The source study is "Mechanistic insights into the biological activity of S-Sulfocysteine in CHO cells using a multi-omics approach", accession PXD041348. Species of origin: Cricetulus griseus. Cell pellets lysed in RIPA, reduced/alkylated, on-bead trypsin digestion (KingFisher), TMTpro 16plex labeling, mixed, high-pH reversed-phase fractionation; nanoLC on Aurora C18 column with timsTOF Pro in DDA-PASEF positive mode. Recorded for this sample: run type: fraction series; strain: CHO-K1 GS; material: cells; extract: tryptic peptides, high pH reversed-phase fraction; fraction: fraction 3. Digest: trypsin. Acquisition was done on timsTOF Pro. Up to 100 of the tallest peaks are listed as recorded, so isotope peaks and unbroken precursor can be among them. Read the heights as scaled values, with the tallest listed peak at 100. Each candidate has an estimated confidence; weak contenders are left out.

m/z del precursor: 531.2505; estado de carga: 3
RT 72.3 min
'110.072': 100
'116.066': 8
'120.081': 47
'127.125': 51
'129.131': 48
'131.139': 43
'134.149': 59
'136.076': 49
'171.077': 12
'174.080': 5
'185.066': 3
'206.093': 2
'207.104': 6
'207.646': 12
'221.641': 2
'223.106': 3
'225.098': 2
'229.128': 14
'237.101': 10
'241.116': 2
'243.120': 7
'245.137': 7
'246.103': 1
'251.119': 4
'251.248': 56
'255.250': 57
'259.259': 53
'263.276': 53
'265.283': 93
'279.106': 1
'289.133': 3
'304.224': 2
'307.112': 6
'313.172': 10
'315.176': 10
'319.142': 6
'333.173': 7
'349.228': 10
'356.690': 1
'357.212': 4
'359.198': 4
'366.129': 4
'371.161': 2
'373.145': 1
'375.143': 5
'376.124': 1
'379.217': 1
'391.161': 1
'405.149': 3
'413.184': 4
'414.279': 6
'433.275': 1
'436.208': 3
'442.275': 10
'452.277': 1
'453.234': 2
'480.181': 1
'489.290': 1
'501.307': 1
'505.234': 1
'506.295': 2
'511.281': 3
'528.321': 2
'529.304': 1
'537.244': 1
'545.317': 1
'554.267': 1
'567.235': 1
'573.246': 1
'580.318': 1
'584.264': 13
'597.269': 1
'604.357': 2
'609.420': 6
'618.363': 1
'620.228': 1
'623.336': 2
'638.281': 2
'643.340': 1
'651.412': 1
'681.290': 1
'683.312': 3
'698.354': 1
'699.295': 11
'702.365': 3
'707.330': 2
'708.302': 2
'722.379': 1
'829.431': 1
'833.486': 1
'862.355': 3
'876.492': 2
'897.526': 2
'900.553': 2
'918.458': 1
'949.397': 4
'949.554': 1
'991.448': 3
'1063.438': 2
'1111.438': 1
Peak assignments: [(110.072, "immonium H"), (134.149, "tag reporter"), (127.125, "tag reporter"), (136.076, "immonium Y"), (129.131, "tag reporter"), (120.081, "immonium F"), (131.139, "tag reporter"), (584.264, "y_4"), (699.295, "y_5"), (313.172, "b_3-H2O 2+"), (442.275, "b_1"), (414.279, "a_1"), (366.129, "SYD internal"), (949.397, "y_7"), (991.448, "b_6-NH3"), (862.355, "y_6"), (436.208, "y_3-NH3"), (289.133, "y_2-NH3"), (453.234, "y_3"), (1063.438, "y_8"), (221.641, "b_1 2+"), (529.304, "b_2"), (356.690, "b_4-H2O 2+"), (681.290, "y_5-H2O"), (643.340, "b_3"), (567.235, "y_4-NH3"), (501.307, "a_2")]
Peptide matches:
  [TMTpro]-HSNSYDMFMR (secure, 99%)
Modified residues: a TMTpro tag on the N-terminus; Formula: C62[13C]7H103N17[15N]2O20S2; Mass error: +3.3 ppm; Explained intensity: 47%; Cleavages seen: 7 of 9; Precursor neutral mass: 1590.730 Da; Residues whose order the peaks leave open: F8-R10